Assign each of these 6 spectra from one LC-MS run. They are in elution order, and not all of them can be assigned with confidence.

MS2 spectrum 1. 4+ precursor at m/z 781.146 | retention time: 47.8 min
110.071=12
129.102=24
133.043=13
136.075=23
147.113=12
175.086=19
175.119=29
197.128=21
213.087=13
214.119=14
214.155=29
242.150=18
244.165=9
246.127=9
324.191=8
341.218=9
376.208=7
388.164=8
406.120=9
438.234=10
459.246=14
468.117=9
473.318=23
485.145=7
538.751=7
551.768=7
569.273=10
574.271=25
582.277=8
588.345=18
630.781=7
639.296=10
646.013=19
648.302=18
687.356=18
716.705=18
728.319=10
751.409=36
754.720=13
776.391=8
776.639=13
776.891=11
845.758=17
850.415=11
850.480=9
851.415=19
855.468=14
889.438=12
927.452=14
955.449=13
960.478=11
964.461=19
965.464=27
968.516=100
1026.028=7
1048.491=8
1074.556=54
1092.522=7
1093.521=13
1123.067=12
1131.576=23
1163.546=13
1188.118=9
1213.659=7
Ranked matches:
* QLVNMC[Carbamidomethyl]INPDPEKRPDVTYVYDVAKR selected as M+1 0.99
Intensity explained: 65%
Backbone bonds with an ion: 16 of 25
Peak assignments:
110.071=12 <n/a>
129.102=24 <n/a>
133.043=13 <imm. C(cam)>
136.075=23 <imm. Y>
147.113=12 <n/a>
175.086=19 <n/a>
175.119=29 <y1>
197.128=21 <n/a>
213.087=13 <int. PD>
214.119=14 <int. VN>
214.155=29 <a2>
242.150=18 <b2>
244.165=9 <n/a>
246.127=9 <n/a>
324.191=8 <b3-NH3>
341.218=9 <b3>
376.208=7 <y6++>
388.164=8 <int. C[Carbamidomethyl]IN>
406.120=9 <int. NMC[Carbamidomethyl]>
438.234=10 <b4-NH3>
459.246=14 <n/a>
468.117=9 <n/a>
473.318=23 <y4>
485.145=7 <n/a>
538.751=7 <n/a>
551.768=7 <n/a>
569.273=10 <b5-NH3>
574.271=25 <n/a>
582.277=8 <n/a>
588.345=18 <y5>
630.781=7 <n/a>
639.296=10 <n/a>
646.013=19 <y16+++>
648.302=18 <n/a>
687.356=18 <n/a>
716.705=18 <y18+++>
728.319=10 <b6-H2O>
751.409=36 <y6>
754.720=13 <y19+++>
776.391=8 <precursor-H2O++++>
776.639=13 <precursor-NH3++++>
776.891=11 <precursor-NH3++++ 13C>
845.758=17 <y21+++>
850.415=11 <n/a>
850.480=9 <y7>
851.415=19 <n/a>
855.468=14 <y14++>
889.438=12 <y22+++>
927.452=14 <y23+++>
955.449=13 <b8-H2O>
960.478=11 <y24+++>
964.461=19 <n/a>
965.464=27 <n/a>
968.516=100 <y16++>
1026.028=7 <y17++>
1048.491=8 <n/a>
1074.556=54 <y18++>
1092.522=7 <n/a>
1093.521=13 <n/a>
1123.067=12 <y19-NH3++>
1131.576=23 <y19++>
1163.546=13 <n/a>
1188.118=9 <y20++>
1213.659=7 <y10>

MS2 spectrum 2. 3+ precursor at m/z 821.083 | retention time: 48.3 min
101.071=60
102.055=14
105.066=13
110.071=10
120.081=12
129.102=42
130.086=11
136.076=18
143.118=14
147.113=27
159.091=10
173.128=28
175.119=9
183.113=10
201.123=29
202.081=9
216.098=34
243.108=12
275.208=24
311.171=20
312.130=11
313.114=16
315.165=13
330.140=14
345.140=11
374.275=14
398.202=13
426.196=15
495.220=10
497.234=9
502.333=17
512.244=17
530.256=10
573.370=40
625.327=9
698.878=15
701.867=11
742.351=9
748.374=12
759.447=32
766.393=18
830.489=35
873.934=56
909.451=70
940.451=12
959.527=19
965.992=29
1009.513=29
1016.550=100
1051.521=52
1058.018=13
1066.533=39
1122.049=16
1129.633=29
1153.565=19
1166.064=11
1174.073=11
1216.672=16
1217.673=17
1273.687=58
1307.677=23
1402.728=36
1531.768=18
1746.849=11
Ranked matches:
* LSQNSLASQEEGSLGEAWAQVKK selected as M+1 0.99
Intensity explained: 81%
Backbone bonds with an ion: 21 of 22
Peak assignments:
101.071=60 <imm. Q>
102.055=14 <imm. E>
105.066=13 <n/a>
110.071=10 <n/a>
120.081=12 <n/a>
129.102=42 <y1-H2O>
130.086=11 <y1-NH3>
136.076=18 <n/a>
143.118=14 <n/a>
147.113=27 <y1>
159.091=10 <imm. W>
173.128=28 <a2>
175.119=9 <n/a>
183.113=10 <b2-H2O>
201.123=29 <b2>
202.081=9 <int. NS>
216.098=34 <int. SQ>
243.108=12 <int. QN>
275.208=24 <y2>
311.171=20 <b3-H2O>
312.130=11 <int. SQN-H2O>
313.114=16 <n/a>
315.165=13 <int. NSL>
330.140=14 <int. SQN>
345.140=11 <int. SQE>
374.275=14 <y3>
398.202=13 <n/a>
426.196=15 <b4-NH3>
495.220=10 <n/a>
497.234=9 <n/a>
502.333=17 <y4>
512.244=17 <b5-H2O>
530.256=10 <b5>
573.370=40 <y5>
625.327=9 <b6-H2O>
698.878=15 <n/a>
701.867=11 <y13++>
742.351=9 <n/a>
748.374=12 <n/a>
759.447=32 <y6>
766.393=18 <y14++>
830.489=35 <y7>
873.934=56 <y16++>
909.451=70 <y17++>
940.451=12 <n/a>
959.527=19 <y8>
965.992=29 <y18++>
1009.513=29 <y19++>
1016.550=100 <y9>
1051.521=52 <n/a>
1058.018=13 <y20-NH3++>
1066.533=39 <y20++>
1122.049=16 <y21-NH3++>
1129.633=29 <y10>
1153.565=19 <n/a>
1166.064=11 <n/a>
1174.073=11 <y22++>
1216.672=16 <y11>
1217.673=17 <y11 13C>
1273.687=58 <y12>
1307.677=23 <n/a>
1402.728=36 <y13>
1531.768=18 <y14>
1746.849=11 <y16>

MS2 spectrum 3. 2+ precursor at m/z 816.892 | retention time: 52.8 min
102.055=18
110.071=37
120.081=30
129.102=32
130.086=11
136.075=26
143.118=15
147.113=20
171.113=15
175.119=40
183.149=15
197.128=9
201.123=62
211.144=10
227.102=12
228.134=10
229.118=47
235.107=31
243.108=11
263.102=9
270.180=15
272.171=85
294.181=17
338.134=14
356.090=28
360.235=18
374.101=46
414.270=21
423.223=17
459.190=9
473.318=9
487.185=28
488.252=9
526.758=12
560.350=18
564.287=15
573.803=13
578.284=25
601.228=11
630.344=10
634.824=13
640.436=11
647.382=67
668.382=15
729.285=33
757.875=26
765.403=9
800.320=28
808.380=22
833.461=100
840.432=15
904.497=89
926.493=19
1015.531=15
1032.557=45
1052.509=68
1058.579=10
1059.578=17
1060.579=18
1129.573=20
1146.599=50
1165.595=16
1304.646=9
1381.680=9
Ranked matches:
* C[Pyro-carbamidomethyl]TELNQAWSSLGKR 0.70
* something else 0.30
Peak assignments:
102.055=18 <imm. E>
110.071=37 <n/a>
120.081=30 <n/a>
129.102=32 <n/a>
130.086=11 <n/a>
136.075=26 <n/a>
143.118=15 <int. LG-CO>
147.113=20 <n/a>
171.113=15 <int. LG>
175.119=40 <y1>
183.149=15 <n/a>
197.128=9 <n/a>
201.123=62 <int. SL>
211.144=10 <n/a>
227.102=12 <n/a>
228.134=10 <int. LN>
229.118=47 <n/a>
235.107=31 <n/a>
243.108=11 <int. NQ>
263.102=9 <n/a>
270.180=15 <n/a>
272.171=85 <n/a>
294.181=17 <n/a>
338.134=14 <n/a>
356.090=28 <b3-H2O>
360.235=18 <y3>
374.101=46 <b3>
414.270=21 <n/a>
423.223=17 <n/a>
459.190=9 <a4>
473.318=9 <y4>
487.185=28 <b4>
488.252=9 <n/a>
526.758=12 <n/a>
560.350=18 <y5>
564.287=15 <n/a>
573.803=13 <y10++>
578.284=25 <n/a>
601.228=11 <b5>
630.344=10 <y11++>
634.824=13 <n/a>
640.436=11 <n/a>
647.382=67 <y6>
668.382=15 <n/a>
729.285=33 <b6>
757.875=26 <n/a>
765.403=9 <n/a>
800.320=28 <b7>
808.380=22 <precursor-NH3++>
833.461=100 <y7>
840.432=15 <n/a>
904.497=89 <y8>
926.493=19 <n/a>
1015.531=15 <y9-NH3>
1032.557=45 <y9>
1052.509=68 <n/a>
1058.579=10 <n/a>
1059.578=17 <n/a>
1060.579=18 <n/a>
1129.573=20 <y10-NH3>
1146.599=50 <y10>
1165.595=16 <n/a>
1304.646=9 <n/a>
1381.680=9 <n/a>

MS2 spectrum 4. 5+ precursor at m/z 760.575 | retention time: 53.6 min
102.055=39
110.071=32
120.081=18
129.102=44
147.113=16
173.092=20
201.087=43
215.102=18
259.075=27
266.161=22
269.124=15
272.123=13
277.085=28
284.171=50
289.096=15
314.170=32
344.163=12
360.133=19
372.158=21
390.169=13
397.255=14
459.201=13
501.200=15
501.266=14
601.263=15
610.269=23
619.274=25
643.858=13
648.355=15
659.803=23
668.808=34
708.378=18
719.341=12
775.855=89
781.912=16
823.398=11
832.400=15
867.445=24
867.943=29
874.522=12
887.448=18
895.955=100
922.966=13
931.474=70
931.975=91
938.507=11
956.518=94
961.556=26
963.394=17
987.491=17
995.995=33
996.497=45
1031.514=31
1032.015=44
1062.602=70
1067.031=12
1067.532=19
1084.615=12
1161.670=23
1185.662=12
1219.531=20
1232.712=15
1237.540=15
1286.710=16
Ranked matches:
* EM[Oxidation]IESMKEGSVVVDLAAEAGGNFETTKPGELYIHK selected as M+3 0.99
Intensity explained: 83%
Backbone bonds with an ion: 20 of 34
Peak assignments:
102.055=39 <a1>
110.071=32 <imm. H>
120.081=18 <imm. F>
129.102=44 <y1-H2O>
147.113=16 <y1>
173.092=20 <int. AE-CO>
201.087=43 <int. AE>
215.102=18 <int. VD>
259.075=27 <b2-H2O>
266.161=22 <y2-H2O>
269.124=15 <n/a>
272.123=13 <int. AAE>
277.085=28 <b2>
284.171=50 <y2>
289.096=15 <n/a>
314.170=32 <int. VVD>
344.163=12 <n/a>
360.133=19 <n/a>
372.158=21 <b3-H2O>
390.169=13 <b3>
397.255=14 <y3>
459.201=13 <n/a>
501.200=15 <b4-H2O>
501.266=14 <n/a>
601.263=15 <n/a>
610.269=23 <b11-H2O++>
619.274=25 <b11++>
643.858=13 <y11++>
648.355=15 <n/a>
659.803=23 <b12-H2O++>
668.808=34 <b12++>
708.378=18 <y12++>
719.341=12 <n/a>
775.855=89 <b14++>
781.912=16 <y13++>
823.398=11 <b15-H2O++>
832.400=15 <b15++>
867.445=24 <y15++>
867.943=29 <y15++ 13C>
874.522=12 <n/a>
887.448=18 <y16-NH3++>
895.955=100 <y16++>
922.966=13 <y17-NH3++>
931.474=70 <y17++>
931.975=91 <y17++ 13C>
938.507=11 <y8-H2O>
956.518=94 <y8>
961.556=26 <n/a>
963.394=17 <n/a>
987.491=17 <y18-NH3++>
995.995=33 <y18++>
996.497=45 <y18++ 13C>
1031.514=31 <y19++>
1032.015=44 <y19++ 13C>
1062.602=70 <n/a>
1067.031=12 <y20++>
1067.532=19 <y20++ 13C>
1084.615=12 <y9>
1161.670=23 <n/a>
1185.662=12 <y10>
1219.531=20 <b11-H2O>
1232.712=15 <n/a>
1237.540=15 <b11>
1286.710=16 <y11>

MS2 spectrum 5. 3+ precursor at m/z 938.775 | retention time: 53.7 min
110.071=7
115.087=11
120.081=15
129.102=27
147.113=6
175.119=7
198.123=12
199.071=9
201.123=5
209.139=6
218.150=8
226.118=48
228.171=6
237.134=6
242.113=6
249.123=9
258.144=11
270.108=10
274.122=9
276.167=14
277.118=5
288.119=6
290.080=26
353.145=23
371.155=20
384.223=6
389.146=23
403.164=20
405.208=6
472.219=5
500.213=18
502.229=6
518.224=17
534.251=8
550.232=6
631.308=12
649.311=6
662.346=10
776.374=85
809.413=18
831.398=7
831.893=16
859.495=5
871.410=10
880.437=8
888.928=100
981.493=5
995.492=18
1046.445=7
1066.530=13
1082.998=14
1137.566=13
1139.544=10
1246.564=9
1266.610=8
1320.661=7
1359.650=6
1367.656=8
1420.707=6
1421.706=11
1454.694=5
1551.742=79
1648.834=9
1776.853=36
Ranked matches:
* ESATFLC[Carbamidomethyl]EVPQPSTEAAWFKEETR selected as M+1 0.99
Intensity explained: 76%
Backbone bonds with an ion: 17 of 23
Peak assignments:
110.071=7 <n/a>
115.087=11 <n/a>
120.081=15 <imm. F>
129.102=27 <n/a>
147.113=6 <n/a>
175.119=7 <y1>
198.123=12 <int. PQ-CO>
199.071=9 <b2-H2O>
201.123=5 <n/a>
209.139=6 <n/a>
218.150=8 <n/a>
226.118=48 <int. PQ>
228.171=6 <n/a>
237.134=6 <n/a>
242.113=6 <n/a>
249.123=9 <int. TF>
258.144=11 <int. KE>
270.108=10 <b3-H2O>
274.122=9 <int. LC[Carbamidomethyl]>
276.167=14 <y2>
277.118=5 <n/a>
288.119=6 <b3>
290.080=26 <int. C[Carbamidomethyl]E>
353.145=23 <n/a>
371.155=20 <b4-H2O>
384.223=6 <n/a>
389.146=23 <int. C[Carbamidomethyl]EV>
403.164=20 <int. LC[Carbamidomethyl]E>
405.208=6 <y3>
472.219=5 <n/a>
500.213=18 <n/a>
502.229=6 <int. LC[Carbamidomethyl]EV>
518.224=17 <b5-H2O>
534.251=8 <y4>
550.232=6 <int. FLC[Carbamidomethyl]E>
631.308=12 <b6-H2O>
649.311=6 <n/a>
662.346=10 <y5>
776.374=85 <y13++>
809.413=18 <y6>
831.398=7 <y14-H2O++>
831.893=16 <y14-NH3++>
859.495=5 <n/a>
871.410=10 <n/a>
880.437=8 <n/a>
888.928=100 <y15++>
981.493=5 <n/a>
995.492=18 <y7>
1046.445=7 <n/a>
1066.530=13 <y8>
1082.998=14 <y18++>
1137.566=13 <y9>
1139.544=10 <y19++>
1246.564=9 <n/a>
1266.610=8 <y10>
1320.661=7 <n/a>
1359.650=6 <n/a>
1367.656=8 <y11>
1420.707=6 <n/a>
1421.706=11 <n/a>
1454.694=5 <y12>
1551.742=79 <y13>
1648.834=9 <n/a>
1776.853=36 <y15>

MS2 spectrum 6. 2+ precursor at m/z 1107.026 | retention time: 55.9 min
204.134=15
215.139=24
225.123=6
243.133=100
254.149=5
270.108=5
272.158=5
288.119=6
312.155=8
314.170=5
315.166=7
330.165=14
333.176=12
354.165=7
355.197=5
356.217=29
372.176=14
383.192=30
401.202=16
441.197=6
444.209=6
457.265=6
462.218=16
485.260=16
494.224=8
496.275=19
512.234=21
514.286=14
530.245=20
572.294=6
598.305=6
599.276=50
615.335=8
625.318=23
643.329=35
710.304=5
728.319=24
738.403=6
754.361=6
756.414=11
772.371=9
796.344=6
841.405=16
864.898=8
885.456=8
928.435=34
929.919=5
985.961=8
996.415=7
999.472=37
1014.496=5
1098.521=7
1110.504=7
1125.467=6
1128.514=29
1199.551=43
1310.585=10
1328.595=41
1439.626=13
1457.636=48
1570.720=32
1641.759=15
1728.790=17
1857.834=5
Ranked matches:
* LELQ[Deamidated]SALEEAEASLEHEEGK 0.99
Intensity explained: 84%
Backbone bonds with an ion: 17 of 19
Peak assignments:
204.134=15 <y2>
215.139=24 <a2>
225.123=6 <b2-H2O>
243.133=100 <b2>
254.149=5 <int. SAL-H2O>
270.108=5 <int. Q[Deamidated]SA-H2O>
272.158=5 <int. SAL>
288.119=6 <int. Q[Deamidated]SA>
312.155=8 <int. LQ[Deamidated]S-H2O>
314.170=5 <int. ALE>
315.166=7 <y3-H2O>
330.165=14 <int. LQ[Deamidated]S>
333.176=12 <y3>
354.165=7 <int. ELQ[Deamidated]-H2O>
355.197=5 <n/a>
356.217=29 <b3>
372.176=14 <int. ELQ[Deamidated]>
383.192=30 <n/a>
401.202=16 <int. LQ[Deamidated]SA>
441.197=6 <n/a>
444.209=6 <y4-H2O>
457.265=6 <a4>
462.218=16 <y4>
485.260=16 <b4>
494.224=8 <n/a>
496.275=19 <n/a>
512.234=21 <n/a>
514.286=14 <n/a>
530.245=20 <n/a>
572.294=6 <b5>
598.305=6 <n/a>
599.276=50 <y5>
615.335=8 <a6>
625.318=23 <b6-H2O>
643.329=35 <b6>
710.304=5 <y6-H2O>
728.319=24 <y6>
738.403=6 <b7-H2O>
754.361=6 <n/a>
756.414=11 <b7>
772.371=9 <n/a>
796.344=6 <n/a>
841.405=16 <y7>
864.898=8 <y16++>
885.456=8 <b8>
928.435=34 <y8>
929.919=5 <n/a>
985.961=8 <y18++>
996.415=7 <n/a>
999.472=37 <y9>
1014.496=5 <b9>
1098.521=7 <precursor-NH3++>
1110.504=7 <y10-H2O>
1125.467=6 <n/a>
1128.514=29 <y10>
1199.551=43 <y11>
1310.585=10 <y12-H2O>
1328.595=41 <y12>
1439.626=13 <y13-H2O>
1457.636=48 <y13>
1570.720=32 <y14>
1641.759=15 <y15>
1728.790=17 <y16>
1857.834=5 <y17>

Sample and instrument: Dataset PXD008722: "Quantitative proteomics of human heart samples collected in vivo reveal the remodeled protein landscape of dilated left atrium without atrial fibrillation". Organism(s): Homo sapiens. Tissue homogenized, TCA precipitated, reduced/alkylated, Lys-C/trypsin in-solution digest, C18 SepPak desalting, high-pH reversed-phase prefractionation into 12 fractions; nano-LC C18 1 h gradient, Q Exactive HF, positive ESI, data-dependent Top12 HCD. The sample: material: right atrium biopsy; clinical group: mitral valve regurgitation; fraction: 3. Digestion enzyme: trypsin. Spectra were acquired by HCD fragmentation.